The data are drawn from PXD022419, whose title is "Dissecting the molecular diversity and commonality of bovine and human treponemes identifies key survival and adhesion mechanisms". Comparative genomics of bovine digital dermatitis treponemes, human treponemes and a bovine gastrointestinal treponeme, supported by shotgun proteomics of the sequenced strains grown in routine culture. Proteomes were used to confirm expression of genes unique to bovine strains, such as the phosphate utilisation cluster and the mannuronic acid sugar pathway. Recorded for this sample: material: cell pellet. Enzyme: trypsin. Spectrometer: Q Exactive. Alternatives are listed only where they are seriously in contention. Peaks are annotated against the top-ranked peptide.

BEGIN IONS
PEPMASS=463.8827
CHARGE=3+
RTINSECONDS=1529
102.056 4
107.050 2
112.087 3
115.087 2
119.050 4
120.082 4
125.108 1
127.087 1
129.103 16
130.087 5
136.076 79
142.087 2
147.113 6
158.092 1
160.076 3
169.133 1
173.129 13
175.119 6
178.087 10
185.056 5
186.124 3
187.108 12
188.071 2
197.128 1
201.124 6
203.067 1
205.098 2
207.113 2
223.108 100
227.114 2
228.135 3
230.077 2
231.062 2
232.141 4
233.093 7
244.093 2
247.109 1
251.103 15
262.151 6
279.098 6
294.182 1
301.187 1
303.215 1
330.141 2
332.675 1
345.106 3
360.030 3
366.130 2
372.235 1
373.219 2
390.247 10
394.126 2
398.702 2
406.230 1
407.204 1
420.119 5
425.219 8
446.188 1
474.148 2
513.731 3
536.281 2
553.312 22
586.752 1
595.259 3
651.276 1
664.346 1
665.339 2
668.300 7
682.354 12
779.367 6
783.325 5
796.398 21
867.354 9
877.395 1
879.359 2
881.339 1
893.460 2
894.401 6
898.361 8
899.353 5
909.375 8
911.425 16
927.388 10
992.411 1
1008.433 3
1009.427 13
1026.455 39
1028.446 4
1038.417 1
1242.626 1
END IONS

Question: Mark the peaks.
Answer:
147.113 y1 +K
303.215 y2 +R
390.247 y3 +S
553.312 y4 +Y
682.354 y5 +E
796.398 y6 +N
398.702 y6^2+
911.425 y7 +D
1026.455 y8 +D
513.731 y8^2+
595.259 y9^2+ +Y
201.124 b2 +IS
129.103 y1-18
130.087 y1-17
372.235 y3-18
373.219 y3-17
536.281 y4-17
664.346 y5-18
332.675 y5-18^2+
779.367 y6-17
894.401 y7-17
1008.433 y8-18
1009.427 y8-17
586.752 y9-17^2+
173.129 a2
203.067 int. DD-28
223.108 int. SY-28
230.077 int. DN
231.062 int. DD
233.093 int. SY-18
244.093 int. NE
251.103 int. SY
279.098 int. YD
345.106 int. DDN
366.130 int. SYD
394.126 int. YDD
407.204 int. YSR
474.148 int. DDNE
102.056 E immonium
112.087 R-17 immonium
136.076 Y immonium

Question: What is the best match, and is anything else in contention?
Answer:
* ISYDDNEYSRK	confident